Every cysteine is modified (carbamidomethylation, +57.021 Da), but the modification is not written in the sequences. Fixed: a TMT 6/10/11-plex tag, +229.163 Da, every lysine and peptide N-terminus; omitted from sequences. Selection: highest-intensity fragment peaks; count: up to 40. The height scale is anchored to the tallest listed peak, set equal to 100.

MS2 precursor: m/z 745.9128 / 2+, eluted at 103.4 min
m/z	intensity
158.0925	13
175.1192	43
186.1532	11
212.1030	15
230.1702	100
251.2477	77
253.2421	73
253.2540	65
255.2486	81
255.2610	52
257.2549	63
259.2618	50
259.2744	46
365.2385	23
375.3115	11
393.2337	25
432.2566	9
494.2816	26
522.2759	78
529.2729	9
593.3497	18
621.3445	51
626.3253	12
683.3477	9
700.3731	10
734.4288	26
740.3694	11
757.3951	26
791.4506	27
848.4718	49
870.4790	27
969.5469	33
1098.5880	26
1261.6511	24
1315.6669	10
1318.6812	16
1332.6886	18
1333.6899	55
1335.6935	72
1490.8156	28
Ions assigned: 158.0925: y1-NH3; 175.1192: y1; 212.1030: int. GGP; 230.1702: tag ion; 365.2385: a1; 393.2337: b1; 432.2566: y4; 494.2816: a2; 522.2759: b2; 529.2729: y5-NH3; 593.3497: a3; 621.3445: b3; 626.3253: y6-NH3; 683.3477: y7-NH3; 700.3731: y7; 734.4288: b4; 740.3694: y8-NH3; 757.3951: y8; 791.4506: b5; 848.4718: b6; 870.4790: y9; 969.5469: y10; 1098.5880: y11; 1490.8156: p
Putative IDs:
#1 YEVLGGPNSGLR	99%
PTMs: only the fixed ones
Monoisotopic mass: 1489.8092 Da
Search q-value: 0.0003
Taxon: Mytilus galloprovincialis

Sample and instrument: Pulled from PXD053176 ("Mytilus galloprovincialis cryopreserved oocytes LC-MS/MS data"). Sample source (organism): Mytilus galloprovincialis. The sample: material: oocytes; multiplexed conditions: seawater control, DMSO 1.5 M, ethylene glycol 1.5 M, each cryoprotectant with flash freezing or monitored slow freezing; fraction: 4. Proteolysis was carried out with trypsin. Mass spectrometer: LTQ Orbitrap Elite.